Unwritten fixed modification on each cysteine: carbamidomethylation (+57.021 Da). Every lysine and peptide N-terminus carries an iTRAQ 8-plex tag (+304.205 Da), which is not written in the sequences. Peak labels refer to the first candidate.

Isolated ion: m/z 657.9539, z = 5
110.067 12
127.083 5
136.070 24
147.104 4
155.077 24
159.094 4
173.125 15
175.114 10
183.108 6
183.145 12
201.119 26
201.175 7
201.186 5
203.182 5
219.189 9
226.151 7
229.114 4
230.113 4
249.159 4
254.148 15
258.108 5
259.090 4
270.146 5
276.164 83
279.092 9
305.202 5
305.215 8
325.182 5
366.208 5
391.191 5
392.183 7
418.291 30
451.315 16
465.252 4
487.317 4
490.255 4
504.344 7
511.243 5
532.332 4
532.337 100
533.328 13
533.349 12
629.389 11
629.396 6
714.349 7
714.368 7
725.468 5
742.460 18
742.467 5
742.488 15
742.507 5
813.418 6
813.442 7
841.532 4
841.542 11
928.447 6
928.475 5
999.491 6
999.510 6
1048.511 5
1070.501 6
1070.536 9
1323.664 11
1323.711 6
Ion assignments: [(230.113, "int(AGT)"), (254.148, "int(PGV)"), (258.108, "int(AAD)"), (276.164, "y2"), (391.191, "y3"), (392.183, "int(LYD)"), (418.291, "b1"), (490.255, "y4"), (504.344, "a2"), (532.337, "b2"), (629.396, "b3"), (714.349, "y6"), (742.467, "b4"), (813.418, "y7"), (841.542, "b5"), (928.447, "y8"), (999.491, "y9"), (1070.536, "y10"), (1323.664, "y13")]
Likeliest peptide: LNPLVTSLSLYDIAGTPGVAADVSHVN(deam)TR
Estimated confidence: 0.99
Modifications: deamidation on N27
Calculated monoisotopic mass: 3284.7559 Da
Precursor mass error: -6.9 ppm
Share of listed intensity explained: 46%
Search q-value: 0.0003
From protein: Malate dehydrogenase (Ahy_B03g066347, A0A445A3S6)
Protein positions: 55-83
Species: Arachis hypogaea

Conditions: The origin of the sample is Arachis hypogaea. Conditions of this sample: run type: fraction series; material: shell; extract: high-pH reversed-phase peptide fraction; itraq channels: mixed treatment conditions. Protease for the digest: trypsin. Instrument for these spectra: TripleTOF 5600.